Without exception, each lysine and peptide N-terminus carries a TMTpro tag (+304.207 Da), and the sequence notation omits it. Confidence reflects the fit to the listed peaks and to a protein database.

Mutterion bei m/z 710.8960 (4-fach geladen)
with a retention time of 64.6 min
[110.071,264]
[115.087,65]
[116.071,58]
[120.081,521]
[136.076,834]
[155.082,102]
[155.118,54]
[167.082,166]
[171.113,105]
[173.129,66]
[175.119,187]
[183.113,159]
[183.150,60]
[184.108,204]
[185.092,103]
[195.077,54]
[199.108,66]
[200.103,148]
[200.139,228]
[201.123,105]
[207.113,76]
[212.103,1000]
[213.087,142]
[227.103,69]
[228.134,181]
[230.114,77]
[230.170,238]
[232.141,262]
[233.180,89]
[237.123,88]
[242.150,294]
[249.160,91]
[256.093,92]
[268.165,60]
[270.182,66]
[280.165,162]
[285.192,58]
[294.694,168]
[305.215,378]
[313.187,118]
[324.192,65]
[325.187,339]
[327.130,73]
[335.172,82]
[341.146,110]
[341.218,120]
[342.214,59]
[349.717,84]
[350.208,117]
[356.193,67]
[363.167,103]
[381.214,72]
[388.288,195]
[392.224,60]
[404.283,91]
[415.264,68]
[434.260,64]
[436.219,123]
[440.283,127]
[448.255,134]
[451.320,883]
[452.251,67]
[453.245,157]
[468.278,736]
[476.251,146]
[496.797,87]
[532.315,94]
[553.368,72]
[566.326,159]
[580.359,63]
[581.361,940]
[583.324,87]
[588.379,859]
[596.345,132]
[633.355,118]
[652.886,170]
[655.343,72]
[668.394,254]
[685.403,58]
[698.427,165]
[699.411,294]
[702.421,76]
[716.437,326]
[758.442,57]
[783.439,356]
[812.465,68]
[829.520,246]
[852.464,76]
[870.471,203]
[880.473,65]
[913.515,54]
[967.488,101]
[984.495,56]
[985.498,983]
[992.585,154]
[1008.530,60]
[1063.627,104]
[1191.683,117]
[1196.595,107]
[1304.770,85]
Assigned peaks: {"y1+": 451.320, "y2+": 588.379, "y2++": 294.694, "y3+": 716.437, "y4+": 829.520, "y4++": 415.264, "y5+": 992.585, "y5++": 496.797, "y6+": 1063.627, "y6++": 532.315, "y8+": 1191.683, "y8++": 596.345, "y9+": 1304.770, "y9++": 652.886, "y10++": 702.421, "b1+": 468.278, "b2+": 581.361, "b4+": 783.439, "b5+": 870.471, "b6+": 985.498, "b8+": 1196.595, "y3-H2O+": 698.427, "y3-NH3+": 699.411, "y3-NH3++": 350.208, "b5-H2O+": 852.464, "b6-H2O+": 967.488, "a1+": 440.283, "a2+": 553.368, "internal LG": 171.113, "internal PN-CO": 184.108, "internal DP-CO": 185.092, "internal GAA": 200.103, "internal NL-CO": 200.139, "internal PN": 212.103, "internal DP": 213.087, "internal NL": 228.134, "internal LQ": 242.150, "internal VLG": 270.182, "internal LGAA": 313.187, "internal PNL": 325.187, "internal DPN": 327.130, "internal LQV": 341.218, "internal NLQ": 356.193, "internal GAAY": 363.167, "internal PNLQ": 453.245, "internal AYIQ": 476.251, "imm H": 110.071, "imm Y": 136.076, "whole tag": 305.215}
Candidates:
1) YLMASDPNLQVLGAAYIQHK: 99%
Modifications: only the fixed ones; Protein match: Plakophilin-3 (PKP3, Q9Y446); Residues: 327-346; Protein's organism: Homo sapiens

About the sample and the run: The biological source of the sample is Homo sapiens. Sample details: strain: LNCaP; material: nuclear lysate. Protease: trypsin. MS2 spectra: HCD, acquired on Orbitrap Exploris 480.